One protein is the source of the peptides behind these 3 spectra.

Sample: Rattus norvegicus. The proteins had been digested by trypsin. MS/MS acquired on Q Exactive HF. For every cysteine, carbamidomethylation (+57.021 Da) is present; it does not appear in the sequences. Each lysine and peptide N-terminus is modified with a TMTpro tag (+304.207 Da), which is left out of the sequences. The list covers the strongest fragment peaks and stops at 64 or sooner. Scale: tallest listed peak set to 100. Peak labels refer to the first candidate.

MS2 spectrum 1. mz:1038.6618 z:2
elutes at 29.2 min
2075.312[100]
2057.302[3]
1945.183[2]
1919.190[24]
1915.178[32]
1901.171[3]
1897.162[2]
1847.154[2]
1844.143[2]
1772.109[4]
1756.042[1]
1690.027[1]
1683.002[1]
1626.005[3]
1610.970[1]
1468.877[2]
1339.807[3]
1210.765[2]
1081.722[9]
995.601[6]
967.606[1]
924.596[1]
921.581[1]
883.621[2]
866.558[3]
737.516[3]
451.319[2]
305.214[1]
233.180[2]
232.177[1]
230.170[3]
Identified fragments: 451.319 -> y1 +K | 883.621 -> y2 +K | 1081.722 -> y4 +PT | 1210.765 -> y5 +E | 1339.807 -> y6 +E | 737.516 -> b1 +K | 866.558 -> b2 +E | 995.601 -> b3 +E | 1626.005 -> b6 +PTK | 967.606 -> a3 | 305.214 -> intact tag
Best hit: KEEPTKK
Match confidence: high
Could also be: none found

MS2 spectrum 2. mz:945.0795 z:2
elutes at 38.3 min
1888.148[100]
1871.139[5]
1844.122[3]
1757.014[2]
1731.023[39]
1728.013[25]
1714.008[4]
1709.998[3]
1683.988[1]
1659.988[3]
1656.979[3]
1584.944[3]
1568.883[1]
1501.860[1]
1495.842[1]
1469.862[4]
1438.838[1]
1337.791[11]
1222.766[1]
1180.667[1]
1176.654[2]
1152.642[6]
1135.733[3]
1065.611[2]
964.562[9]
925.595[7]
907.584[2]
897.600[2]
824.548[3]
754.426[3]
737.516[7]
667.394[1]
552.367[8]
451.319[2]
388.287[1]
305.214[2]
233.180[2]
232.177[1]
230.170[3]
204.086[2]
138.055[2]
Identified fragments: 451.319 -> y1 +K | 552.367 -> y2 +T | 667.394 -> y3 +D | 754.426 -> y4 +S | 964.562 -> y6 +PL | 1065.611 -> y7 +T | 1152.642 -> y8 +S | 737.516 -> b1 +K | 824.548 -> b2 +S | 925.595 -> b3 +T | 1135.733 -> b5 +PL | 1222.766 -> b6 +S | 1337.791 -> b7 +D | 1438.838 -> b8 +T | 907.584 -> b3-H2O | 897.600 -> a3 | 305.214 -> intact tag
Best hit: KSTPLSDTK
Match confidence: high
Could also be: none found

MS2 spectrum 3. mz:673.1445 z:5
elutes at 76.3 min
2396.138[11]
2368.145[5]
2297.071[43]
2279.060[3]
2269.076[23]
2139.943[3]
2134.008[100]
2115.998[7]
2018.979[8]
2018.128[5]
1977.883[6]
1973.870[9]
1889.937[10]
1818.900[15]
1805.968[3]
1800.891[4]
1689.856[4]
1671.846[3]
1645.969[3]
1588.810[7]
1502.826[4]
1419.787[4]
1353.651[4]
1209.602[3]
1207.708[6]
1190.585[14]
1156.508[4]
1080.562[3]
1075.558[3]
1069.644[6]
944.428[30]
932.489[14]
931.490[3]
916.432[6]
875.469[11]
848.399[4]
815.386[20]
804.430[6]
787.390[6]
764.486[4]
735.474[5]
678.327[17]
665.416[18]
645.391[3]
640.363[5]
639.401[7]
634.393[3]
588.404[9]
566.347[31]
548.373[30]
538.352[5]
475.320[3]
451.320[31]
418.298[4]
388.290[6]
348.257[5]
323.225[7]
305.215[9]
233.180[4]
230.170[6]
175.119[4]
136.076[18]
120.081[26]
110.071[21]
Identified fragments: 451.320 -> y1 +K | 566.347 -> y2 +D | 665.416 -> y3 +V | 764.486 -> y4 +V | 678.327 -> b3 +EED | 815.386 -> b4 +H | 944.428 -> b5 +E | 1156.508 -> b7 +PD | 1588.810 -> b8 +K | 1689.856 -> b9 +T | 1818.900 -> b10 +E | 1889.937 -> b11 +A | 2018.979 -> b12 +E | 2134.008 -> b13 +D | 2297.071 -> b14 +Y | 2396.138 -> b15 +V | 1671.846 -> b9-H2O | 1800.891 -> b10-H2O | 2115.998 -> b13-H2O | 2279.060 -> b14-H2O | 787.390 -> a4 | 916.432 -> a5 | 2269.076 -> a14 | 2368.145 -> a15 | 645.391 -> internal-PDK | 110.071 -> imm H | 136.076 -> imm Y | 305.215 -> intact tag
Best hit: EEDHEPDKTEAEDYVMAVVDK
Match confidence: high
Could also be: none found

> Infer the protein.
Microtubule-associated protein 1B (Map1b, P15205).